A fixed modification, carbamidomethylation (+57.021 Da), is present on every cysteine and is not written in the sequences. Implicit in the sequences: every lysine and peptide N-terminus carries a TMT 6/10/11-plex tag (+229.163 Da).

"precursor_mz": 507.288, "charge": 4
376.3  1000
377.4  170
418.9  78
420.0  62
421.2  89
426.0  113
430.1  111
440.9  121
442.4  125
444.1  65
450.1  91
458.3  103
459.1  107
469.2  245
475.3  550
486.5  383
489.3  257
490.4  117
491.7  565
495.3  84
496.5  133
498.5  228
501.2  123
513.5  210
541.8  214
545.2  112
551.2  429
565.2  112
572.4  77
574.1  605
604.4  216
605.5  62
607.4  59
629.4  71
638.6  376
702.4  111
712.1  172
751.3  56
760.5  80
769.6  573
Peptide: TLEESKEM[Oxidation]DIK (prob. 0.99)
Calculated mass: 2025.1272 Da
Intensity explained: 47%
Bonds covered: 7 of 10
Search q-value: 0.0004
Species: Homo sapiens
Neutral mass: 2025.123 Da
What each peak is:
m/z 376.3: y1+ +K
m/z 489.3: y2+ +I
m/z 604.4: y3+ +D
m/z 751.3: y4+ +M[Oxidation]
m/z 440.9: y5++ +E
m/z 444.1: b2+ +TL
m/z 702.4: b4+ +EE
m/z 574.1: b6++ +SK
m/z 638.6: b7++ +E
m/z 712.1: b8++ +M[Oxidation]
m/z 769.6: b9++ +D
m/z 629.4: b7-H2O++
m/z 760.5: b9-H2O++
m/z 377.4: y1+ isotope
m/z 605.5: y3+ isotope

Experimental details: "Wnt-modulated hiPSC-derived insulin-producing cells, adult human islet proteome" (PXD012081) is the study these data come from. The biological material was derived from Homo sapiens. Conditions of this sample: run type: fraction series; material: hiPSC-derived pancreatic endocrine cells and adult pancreatic islets (mixed in TMT pool); extract: basic pH reversed-phase peptide fraction. Protease: trypsin. How were the spectra acquired? On Orbitrap Fusion, using CID. Fragment tolerance: 0.5 m/z.